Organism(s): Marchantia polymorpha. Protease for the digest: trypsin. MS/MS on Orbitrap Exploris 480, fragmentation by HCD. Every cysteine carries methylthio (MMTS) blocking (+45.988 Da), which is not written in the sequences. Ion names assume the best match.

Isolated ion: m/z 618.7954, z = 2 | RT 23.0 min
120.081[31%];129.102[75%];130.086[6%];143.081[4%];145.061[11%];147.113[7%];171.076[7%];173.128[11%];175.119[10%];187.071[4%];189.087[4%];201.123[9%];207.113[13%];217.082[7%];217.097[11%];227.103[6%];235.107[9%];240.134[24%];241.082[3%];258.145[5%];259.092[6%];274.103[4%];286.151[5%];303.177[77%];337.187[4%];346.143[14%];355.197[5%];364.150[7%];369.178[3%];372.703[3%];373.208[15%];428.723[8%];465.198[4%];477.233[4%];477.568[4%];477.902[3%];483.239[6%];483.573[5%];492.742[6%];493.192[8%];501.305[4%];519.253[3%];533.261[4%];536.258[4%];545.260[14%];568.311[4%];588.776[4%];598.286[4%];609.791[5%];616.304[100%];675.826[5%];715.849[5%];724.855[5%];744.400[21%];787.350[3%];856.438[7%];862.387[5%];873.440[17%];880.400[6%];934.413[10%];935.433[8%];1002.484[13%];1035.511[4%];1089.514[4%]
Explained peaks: 175.119 -> y1, 303.177 -> y2, 519.253 -> y4, 616.304 -> y5, 744.400 -> y6, 372.703 -> y6 2+, 873.440 -> y7, 1002.484 -> y8, 1089.514 -> y9, 545.260 -> y9 2+, 235.107 -> b2, 364.150 -> b3, 493.192 -> b4, 934.413 -> b8, 286.151 -> y2-NH3, 492.742 -> y8-H2O 2+, 536.258 -> y9-H2O 2+, 217.097 -> b2-H2O, 346.143 -> b3-H2O, 207.113 -> a2, 465.198 -> a4, 609.791 -> parent-H2O 2+, 189.087 -> int SE-CO, 217.082 -> int SE, 240.134 -> int EK-H2O, 241.082 -> int EE-H2O, 258.145 -> int EK, 259.092 -> int EE, 337.187 -> int EKP-H2O, 355.197 -> int EKP, 120.081 -> imm. F
Proposed peptides:
1. FSEEKPTDQR (very high)
Theoretical neutral mass: 1235.5782 Da
Error: -1.6 ppm
Matched intensity: 63%
Measured neutral mass: 1235.576 Da
Specificity: one end was not made by the enzyme
Order taken from the database: T7-D8